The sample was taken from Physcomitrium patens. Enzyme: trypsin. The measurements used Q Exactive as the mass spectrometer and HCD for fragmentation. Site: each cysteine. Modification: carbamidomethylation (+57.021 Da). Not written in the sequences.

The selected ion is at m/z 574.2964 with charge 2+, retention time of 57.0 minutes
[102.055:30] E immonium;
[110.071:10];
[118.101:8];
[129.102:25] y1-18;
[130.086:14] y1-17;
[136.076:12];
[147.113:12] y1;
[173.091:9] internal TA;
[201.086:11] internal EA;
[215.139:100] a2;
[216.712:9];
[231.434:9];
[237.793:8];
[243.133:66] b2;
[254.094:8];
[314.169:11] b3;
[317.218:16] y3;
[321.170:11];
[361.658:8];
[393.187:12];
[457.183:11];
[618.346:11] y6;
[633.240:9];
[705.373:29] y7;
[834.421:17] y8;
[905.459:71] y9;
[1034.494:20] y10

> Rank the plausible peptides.
IEAESTAEAVK
Confidence in the match: firm